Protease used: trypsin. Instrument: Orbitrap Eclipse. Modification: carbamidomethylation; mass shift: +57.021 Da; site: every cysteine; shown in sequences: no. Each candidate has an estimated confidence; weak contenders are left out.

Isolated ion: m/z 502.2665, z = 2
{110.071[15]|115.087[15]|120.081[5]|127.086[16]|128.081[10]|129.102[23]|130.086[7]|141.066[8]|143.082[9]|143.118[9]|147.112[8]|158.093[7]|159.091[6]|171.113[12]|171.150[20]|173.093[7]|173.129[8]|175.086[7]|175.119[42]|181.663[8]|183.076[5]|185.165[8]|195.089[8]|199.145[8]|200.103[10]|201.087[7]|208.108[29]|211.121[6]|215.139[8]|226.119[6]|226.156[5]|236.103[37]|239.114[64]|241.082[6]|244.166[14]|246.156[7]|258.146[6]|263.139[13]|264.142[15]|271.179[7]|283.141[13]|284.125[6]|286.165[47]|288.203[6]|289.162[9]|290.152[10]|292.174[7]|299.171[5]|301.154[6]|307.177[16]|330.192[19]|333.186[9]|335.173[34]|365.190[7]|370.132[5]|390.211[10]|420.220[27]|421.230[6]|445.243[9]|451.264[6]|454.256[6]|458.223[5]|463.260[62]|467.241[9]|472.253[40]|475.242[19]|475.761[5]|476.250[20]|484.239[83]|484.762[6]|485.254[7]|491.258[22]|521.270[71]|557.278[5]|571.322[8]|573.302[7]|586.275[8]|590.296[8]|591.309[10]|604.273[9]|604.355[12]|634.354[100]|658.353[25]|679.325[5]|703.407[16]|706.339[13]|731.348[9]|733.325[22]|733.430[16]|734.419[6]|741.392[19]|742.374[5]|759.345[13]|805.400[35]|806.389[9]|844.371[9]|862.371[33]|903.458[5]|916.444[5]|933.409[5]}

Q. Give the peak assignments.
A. 158.093 (y1-NH3), 171.150 (a2), 175.119 (y1), 199.145 (b2), 286.165 (y5++), 472.253 (y4), 571.322 (y5), 658.353 (y6), 741.392 (y7-CH4SO)

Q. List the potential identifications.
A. VVM(+15.99)SVPAER - near certain
Likely interfering peptide: AAEEEWNR/2 at m/z 502.73, with 143.082 (b2), 289.162 (y2), 475.242 (y3), 733.325 (y5), 862.371 (y6), 933.409 (y7)